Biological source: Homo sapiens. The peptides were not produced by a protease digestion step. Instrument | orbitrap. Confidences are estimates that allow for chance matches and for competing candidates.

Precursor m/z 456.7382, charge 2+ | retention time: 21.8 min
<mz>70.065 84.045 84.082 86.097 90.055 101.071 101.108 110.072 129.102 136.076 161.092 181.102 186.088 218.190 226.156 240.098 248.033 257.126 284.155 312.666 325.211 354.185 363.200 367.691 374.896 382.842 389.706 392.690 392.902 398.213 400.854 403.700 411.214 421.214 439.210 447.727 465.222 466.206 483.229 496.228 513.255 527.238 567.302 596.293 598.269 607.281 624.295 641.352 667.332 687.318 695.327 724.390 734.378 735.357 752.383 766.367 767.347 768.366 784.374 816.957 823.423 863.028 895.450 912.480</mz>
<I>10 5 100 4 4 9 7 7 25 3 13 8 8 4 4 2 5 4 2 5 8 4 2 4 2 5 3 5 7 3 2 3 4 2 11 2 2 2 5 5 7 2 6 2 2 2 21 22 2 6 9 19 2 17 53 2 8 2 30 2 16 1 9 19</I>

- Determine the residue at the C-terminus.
  Alanine, written A.

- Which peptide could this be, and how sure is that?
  {"KPGFHGQAA": "99%"}

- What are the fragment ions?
  immonium P = 70.065, immonium Q-NH3 = 84.045, immonium K-NH3 = 84.082, y1 = 90.055, immonium Q = 101.071, a1 = 101.108, immonium H = 110.072, y2 = 161.092, b2 = 226.156, internal GQA = 257.126, b5++ = 284.155, b6++ = 312.666, b7-H2O++ = 367.691, y8++ = 392.690, b8-NH3++ = 403.700, internal PGFH = 439.210, p-H2O++ = 447.727, y5-NH3 = 466.206, y5 = 483.229, internal PGFHG = 496.228, b5 = 567.302, y7 = 687.318, a7 = 724.390, b7-H2O = 734.378, b7-NH3 = 735.357, b7 = 752.383, y8-NH3 = 767.347, y8 = 784.374, b8 = 823.423

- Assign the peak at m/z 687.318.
  At m/z 687.318: y7, corresponding to the last 7 residues (GFHGQAA), charge 1+.